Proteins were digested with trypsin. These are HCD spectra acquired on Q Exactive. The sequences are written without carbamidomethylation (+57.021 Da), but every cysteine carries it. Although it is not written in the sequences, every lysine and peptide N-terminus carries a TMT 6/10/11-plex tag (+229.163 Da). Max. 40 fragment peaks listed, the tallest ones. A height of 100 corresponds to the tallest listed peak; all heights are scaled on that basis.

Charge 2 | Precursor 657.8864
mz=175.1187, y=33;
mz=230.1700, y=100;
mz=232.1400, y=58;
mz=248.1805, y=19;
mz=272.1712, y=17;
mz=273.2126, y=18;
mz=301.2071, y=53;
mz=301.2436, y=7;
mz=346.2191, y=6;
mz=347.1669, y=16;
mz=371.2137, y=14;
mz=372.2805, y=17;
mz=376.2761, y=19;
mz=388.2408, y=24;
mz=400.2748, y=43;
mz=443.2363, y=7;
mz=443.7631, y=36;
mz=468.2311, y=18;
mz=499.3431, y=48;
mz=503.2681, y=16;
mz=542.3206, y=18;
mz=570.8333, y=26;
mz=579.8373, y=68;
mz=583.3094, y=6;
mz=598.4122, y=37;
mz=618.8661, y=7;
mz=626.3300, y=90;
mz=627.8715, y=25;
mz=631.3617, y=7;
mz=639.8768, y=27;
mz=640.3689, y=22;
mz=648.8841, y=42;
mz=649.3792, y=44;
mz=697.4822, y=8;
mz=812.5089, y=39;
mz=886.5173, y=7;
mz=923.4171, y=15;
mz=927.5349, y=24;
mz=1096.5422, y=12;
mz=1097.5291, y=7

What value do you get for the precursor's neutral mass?
1313.758 Da, i.e. (m/z − 1.00728) × 2.

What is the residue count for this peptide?
10 residues long.

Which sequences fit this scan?
AVVVVDDRGR, 0.99

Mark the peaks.
230.1700 intact tag; 232.1400 y2; 301.2071 b1; 499.3431 b3; 649.3792 p-NH3 2+; 400.2748 b2; 648.8841 p-H2O 2+; 812.5089 b6; 598.4122 b4; 175.1187 y1; 570.8333 b9 2+; 388.2408 y3; 927.5349 b7; 273.2126 a1; 542.3206 b8 2+; 372.2805 a2; 503.2681 y4; 371.2137 y3-NH3; 697.4822 b5

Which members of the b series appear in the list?
b1, b2, b3, b4, b5, b6, b7, b8 and b9.

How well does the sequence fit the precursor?
By calculation the m/z is 657.8882, which means an error of -2.7 ppm.